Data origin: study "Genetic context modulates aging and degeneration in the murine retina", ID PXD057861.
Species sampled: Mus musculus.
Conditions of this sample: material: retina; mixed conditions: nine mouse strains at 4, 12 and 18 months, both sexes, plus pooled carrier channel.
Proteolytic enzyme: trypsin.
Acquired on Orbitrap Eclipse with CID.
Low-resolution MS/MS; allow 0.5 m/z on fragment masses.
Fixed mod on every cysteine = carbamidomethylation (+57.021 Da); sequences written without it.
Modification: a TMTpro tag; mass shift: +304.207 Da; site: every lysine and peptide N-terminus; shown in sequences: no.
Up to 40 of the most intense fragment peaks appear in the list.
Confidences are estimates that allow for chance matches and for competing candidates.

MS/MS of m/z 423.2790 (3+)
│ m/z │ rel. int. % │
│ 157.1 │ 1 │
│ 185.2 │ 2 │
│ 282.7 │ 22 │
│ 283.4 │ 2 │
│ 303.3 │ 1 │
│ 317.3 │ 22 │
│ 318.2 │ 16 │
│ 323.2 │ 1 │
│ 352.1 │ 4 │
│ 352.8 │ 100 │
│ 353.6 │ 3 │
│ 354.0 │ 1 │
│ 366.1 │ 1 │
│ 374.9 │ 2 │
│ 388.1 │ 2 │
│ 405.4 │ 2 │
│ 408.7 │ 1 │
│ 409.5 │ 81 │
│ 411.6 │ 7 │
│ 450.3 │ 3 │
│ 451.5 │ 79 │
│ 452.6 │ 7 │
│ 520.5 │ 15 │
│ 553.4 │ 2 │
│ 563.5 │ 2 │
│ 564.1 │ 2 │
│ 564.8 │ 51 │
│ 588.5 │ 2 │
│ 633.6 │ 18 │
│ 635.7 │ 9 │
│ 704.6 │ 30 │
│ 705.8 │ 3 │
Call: TLGGALK
Certainty: 0.95
Also possible: nothing close
Mods: only the fixed ones | Chemical formula: C45[13C]14H104N10[15N]4O15 | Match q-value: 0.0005 | Protein match: Protein-glucosylgalactosylhydroxylysine glucosidase (Pgghg, Q8BP56) | Location: 327-333 | Organism: Mus musculus | Residues the ladder does not order: T1-G4
Peaks accounted for: b4++ 317.3; b5++ 352.8; b6++ 409.5; y1 451.5; y1 isotope 452.6; y2 564.8; b4 633.6; y3 635.7; b5 704.6; b5 isotope 705.8